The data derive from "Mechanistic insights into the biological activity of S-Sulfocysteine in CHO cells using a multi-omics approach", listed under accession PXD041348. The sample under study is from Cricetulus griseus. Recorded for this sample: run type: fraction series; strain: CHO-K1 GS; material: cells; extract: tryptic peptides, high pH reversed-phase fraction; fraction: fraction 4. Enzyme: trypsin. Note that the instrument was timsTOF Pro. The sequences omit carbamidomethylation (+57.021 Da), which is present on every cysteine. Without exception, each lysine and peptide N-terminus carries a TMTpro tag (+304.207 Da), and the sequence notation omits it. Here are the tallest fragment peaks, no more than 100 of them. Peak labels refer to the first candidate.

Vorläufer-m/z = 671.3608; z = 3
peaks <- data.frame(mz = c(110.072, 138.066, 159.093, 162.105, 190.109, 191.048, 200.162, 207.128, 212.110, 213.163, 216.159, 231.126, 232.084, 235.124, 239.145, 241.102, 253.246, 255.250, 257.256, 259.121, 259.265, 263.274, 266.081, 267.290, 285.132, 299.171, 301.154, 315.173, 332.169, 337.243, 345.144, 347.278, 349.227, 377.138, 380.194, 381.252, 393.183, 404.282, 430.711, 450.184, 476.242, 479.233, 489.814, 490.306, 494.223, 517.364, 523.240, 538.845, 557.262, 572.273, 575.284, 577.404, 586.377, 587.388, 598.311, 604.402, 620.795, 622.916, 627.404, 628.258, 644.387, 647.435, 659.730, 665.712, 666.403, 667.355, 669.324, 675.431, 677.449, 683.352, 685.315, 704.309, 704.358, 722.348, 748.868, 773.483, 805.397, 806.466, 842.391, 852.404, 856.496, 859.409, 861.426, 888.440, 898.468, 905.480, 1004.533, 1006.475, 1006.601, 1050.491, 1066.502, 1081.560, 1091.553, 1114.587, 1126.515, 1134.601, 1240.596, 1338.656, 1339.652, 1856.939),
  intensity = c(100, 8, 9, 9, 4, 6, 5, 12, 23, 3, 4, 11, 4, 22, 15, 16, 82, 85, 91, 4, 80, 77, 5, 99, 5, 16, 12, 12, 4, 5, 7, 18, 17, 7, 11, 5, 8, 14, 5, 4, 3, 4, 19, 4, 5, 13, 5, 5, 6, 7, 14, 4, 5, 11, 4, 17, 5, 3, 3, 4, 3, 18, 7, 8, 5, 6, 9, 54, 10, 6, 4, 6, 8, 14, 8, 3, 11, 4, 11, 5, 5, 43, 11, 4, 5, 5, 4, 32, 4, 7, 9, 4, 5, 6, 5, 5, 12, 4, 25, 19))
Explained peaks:
575.284,y5
722.348,y6
859.409,y7
1006.475,y8
572.273,y9++
1240.596,y10
620.795,y10++
669.324,y11++
404.282,b1
517.364,b2
604.402,b3
675.431,b4
1006.601,b7
704.358,y6-H2O
842.391,y7-NH3
1126.515,y9-NH3
586.377,b3-H2O
647.435,a4
332.169,internal PPH
479.233,internal PPHF
110.072,immonium H
First choice: VLSAPPHFHFGQTNR, secure, 99%
Chemical formula: C86[13C]7H139N25[15N]2O23; Calculated monoisotopic mass: 2011.0713 Da; Intensity explained: 26%; Bond coverage: 10 of 14; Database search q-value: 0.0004; Observed mass: 2011.061 Da